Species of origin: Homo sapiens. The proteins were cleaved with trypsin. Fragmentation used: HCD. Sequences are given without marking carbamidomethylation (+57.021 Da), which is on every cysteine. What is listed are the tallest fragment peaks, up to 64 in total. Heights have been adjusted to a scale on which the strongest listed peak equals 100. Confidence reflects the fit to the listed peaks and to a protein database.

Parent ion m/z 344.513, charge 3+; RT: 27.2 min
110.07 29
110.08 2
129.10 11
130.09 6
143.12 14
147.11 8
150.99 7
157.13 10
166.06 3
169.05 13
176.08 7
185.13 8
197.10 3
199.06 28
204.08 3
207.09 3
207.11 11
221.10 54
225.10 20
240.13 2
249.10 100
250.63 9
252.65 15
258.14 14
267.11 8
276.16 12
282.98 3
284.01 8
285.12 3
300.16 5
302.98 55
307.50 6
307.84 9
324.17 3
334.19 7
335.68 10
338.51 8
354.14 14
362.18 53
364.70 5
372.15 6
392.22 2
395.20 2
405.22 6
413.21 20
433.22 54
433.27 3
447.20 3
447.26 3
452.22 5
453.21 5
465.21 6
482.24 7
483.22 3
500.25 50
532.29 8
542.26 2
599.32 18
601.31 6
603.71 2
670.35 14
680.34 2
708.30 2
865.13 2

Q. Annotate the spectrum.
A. {"147.11": "y1 +K", "276.16": "y2 +E", "413.21": "y3 +H", "207.11": "y3++", "500.25": "y4 +S", "250.63": "y4++", "599.32": "y5 +V", "300.16": "y5++", "670.35": "y6 +A", "335.68": "y6++", "392.22": "y7++ +L", "307.50": "y8+++ +H", "249.10": "b2 +(pyro)-QH", "362.18": "b3 +L", "433.22": "b4 +A", "532.29": "b5 +V", "129.10": "y1-H2O", "130.09": "y1-NH3", "258.14": "y2-H2O", "395.20": "y3-H2O", "482.24": "y4-H2O", "483.22": "y4-NH3", "601.31": "b6-H2O", "221.10": "a2", "334.19": "a3", "405.22": "a4", "338.51": "precursor-H2O+++", "157.13": "internal LA-CO", "185.13": "internal LA", "197.10": "internal SH-CO", "207.09": "internal SH-H2O", "225.10": "internal SH", "267.11": "internal HE", "324.17": "internal VSH", "354.14": "internal SHE", "453.21": "internal VSHE", "110.07": "imm(H)"}

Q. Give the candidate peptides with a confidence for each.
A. {"(pyro)-QHLAVSHEK": "99%"}